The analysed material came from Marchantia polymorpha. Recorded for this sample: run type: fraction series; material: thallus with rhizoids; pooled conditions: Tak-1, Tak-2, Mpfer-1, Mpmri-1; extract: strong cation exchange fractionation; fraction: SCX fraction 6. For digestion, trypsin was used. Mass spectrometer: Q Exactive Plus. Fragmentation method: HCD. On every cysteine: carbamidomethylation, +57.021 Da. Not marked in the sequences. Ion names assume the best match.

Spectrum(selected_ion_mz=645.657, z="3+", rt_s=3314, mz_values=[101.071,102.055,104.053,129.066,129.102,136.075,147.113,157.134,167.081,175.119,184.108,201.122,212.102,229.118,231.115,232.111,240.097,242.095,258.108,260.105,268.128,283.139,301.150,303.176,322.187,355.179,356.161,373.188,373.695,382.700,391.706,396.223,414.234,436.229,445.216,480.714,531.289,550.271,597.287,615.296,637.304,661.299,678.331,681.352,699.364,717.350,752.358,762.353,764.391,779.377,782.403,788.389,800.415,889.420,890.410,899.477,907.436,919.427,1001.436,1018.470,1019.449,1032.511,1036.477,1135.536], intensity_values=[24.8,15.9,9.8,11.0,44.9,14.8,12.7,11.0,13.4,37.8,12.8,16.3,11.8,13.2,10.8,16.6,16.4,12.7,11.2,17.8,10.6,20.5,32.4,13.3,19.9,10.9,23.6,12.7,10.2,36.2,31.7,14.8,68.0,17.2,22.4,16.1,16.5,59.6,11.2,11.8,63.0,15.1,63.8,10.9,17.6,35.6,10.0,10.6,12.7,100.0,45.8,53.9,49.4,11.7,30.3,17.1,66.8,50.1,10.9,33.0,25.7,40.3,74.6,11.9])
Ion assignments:
mz,ion
101.071,imm. Q
102.055,imm. E
175.119,y1
201.122,internal TV
229.118,internal VE
240.097,internal EQ-H2O
258.108,internal EQ
283.139,b3-H2O
301.150,b3
322.187,y2
391.706,b8-H2O^2
396.223,b4-H2O
414.234,b4
436.229,y3
445.216,y7-H2O^2
550.271,y4
615.296,internal PSTTVE
661.299,y5-NH3
678.331,y5
681.352,b7-H2O
699.364,b7
752.358,y13-H2O^2
762.353,y6-NH3
779.377,y6
782.403,b8-H2O
800.415,b8
889.420,y7-H2O
890.410,y7-NH3
899.477,b9
907.436,y7
1018.470,y8-H2O
1019.449,y8-NH3
1036.477,y8
1135.536,y9
Peptide: N[Deamidated]GKIPSTTVEQTQNNFR
P(correct): 0.98
Mods: deamidation on N1
Molecular formula: C81H131N25O30
Calculated mass: 1933.9494 Da
Matched intensity: 62%
From protein: glutamate synthase (ferredoxin) (AXG93_3217s1470, A0A176VWF3)
Protein positions: 819-835
Order not fixed by the main ion series: N1-K3, P5-T7